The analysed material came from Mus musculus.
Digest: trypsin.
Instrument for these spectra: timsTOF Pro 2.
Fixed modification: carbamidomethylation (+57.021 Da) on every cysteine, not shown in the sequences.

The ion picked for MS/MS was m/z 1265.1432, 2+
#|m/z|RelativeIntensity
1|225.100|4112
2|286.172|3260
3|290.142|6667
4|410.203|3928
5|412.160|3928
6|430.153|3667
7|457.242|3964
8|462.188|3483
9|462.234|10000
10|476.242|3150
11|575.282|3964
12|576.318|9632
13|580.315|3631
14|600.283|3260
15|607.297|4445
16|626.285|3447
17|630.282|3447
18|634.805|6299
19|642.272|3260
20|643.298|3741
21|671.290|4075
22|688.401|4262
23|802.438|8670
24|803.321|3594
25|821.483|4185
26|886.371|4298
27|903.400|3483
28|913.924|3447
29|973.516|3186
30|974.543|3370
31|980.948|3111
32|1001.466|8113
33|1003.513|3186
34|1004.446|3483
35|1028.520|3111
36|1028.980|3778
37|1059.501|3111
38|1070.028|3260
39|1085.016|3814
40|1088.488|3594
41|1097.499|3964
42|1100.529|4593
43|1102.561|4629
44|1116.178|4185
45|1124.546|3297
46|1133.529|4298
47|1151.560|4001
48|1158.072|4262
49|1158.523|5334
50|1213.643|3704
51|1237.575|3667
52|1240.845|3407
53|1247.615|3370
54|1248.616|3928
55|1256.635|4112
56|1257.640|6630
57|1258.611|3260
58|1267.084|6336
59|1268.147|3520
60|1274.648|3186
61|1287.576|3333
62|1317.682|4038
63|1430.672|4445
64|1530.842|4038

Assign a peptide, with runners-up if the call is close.
LTQNADCVVVLDNTALNLIATDR [near certain, 99%]

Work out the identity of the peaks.
286.172 internal TAL
290.142 y2
457.242 b4
462.234 y4
626.285 b6-NH3
643.298 b6
688.401 y6
802.438 y7
803.321 b7
1001.466 b9
1028.520 y19-NH3^2
1100.529 b10
1158.072 y21^2
1213.643 b11
1256.635 precursor-NH3^2